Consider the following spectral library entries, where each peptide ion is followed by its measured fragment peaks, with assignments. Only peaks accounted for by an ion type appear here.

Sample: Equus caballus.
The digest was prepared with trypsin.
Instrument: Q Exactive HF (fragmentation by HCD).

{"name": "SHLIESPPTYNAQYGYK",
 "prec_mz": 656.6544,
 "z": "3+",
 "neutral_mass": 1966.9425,
 "mass": [101.071,110.072,129.102,130.086,136.076,147.113,225.098,338.182,367.198,451.266,530.262,580.310,641.290,642.303,649.330,651.310,667.341,729.356,843.400,1006.465,1107.505,1186.564,1204.565],
 "abundance": [12,27,77,15,100,33,92,85,22,26,35,26,14,35,57,18,71,32,42,26,16,13,21],
 "annotation": ["immonium Q","immonium H","y1-H2O","y1-NH3","immonium Y","y1","b2","b3","y3","b4","y4","b5","y5-NH3","y11-H2O^2+","b6-H2O","y11^2+","b6","y6","y7","y8","y9","y10-H2O","y10"]}
Reliability: 98%

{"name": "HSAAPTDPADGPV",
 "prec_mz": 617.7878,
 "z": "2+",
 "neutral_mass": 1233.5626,
 "mass": [110.071,127.087,141.102,155.081,159.076,169.098,215.139,225.098,284.125,296.133,314.134,341.145,367.172,537.268,555.276,597.251,662.287,680.298,848.389,1020.439],
 "abundance": [22,18,14,24,19,10,100,18,17,14,13,11,44,13,17,12,18,55,10,21],
 "annotation": ["immonium H","GP-CO internal","AP-CO internal","GP internal","SA internal","AP internal","y2","b2","DPA internal","b3","PTD internal","PADG internal","b4","y6-H2O","y6","PTDPAD internal","b7-H2O","b7","b9","b11"]}
Reliability: 99%

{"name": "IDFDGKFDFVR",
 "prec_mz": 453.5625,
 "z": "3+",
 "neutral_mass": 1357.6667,
 "mass": [120.081,175.119,186.124,201.123,229.118,235.108,263.103,421.256,434.737,492.248,536.281,565.786,566.287,623.296,683.350,811.437,868.470,983.492],
 "abundance": [72,45,31,33,16,73,25,45,24,15,36,12,12,12,100,8,39,28],
 "annotation": ["immonium F","y1","GK internal","a2","b2","DF-CO internal","DF internal","y3","y7^2+","y8^2+","y4","y9^2+","y9^2+ isotope","y10^2+","y5","y6","y7","y8"]}
Reliability: 99%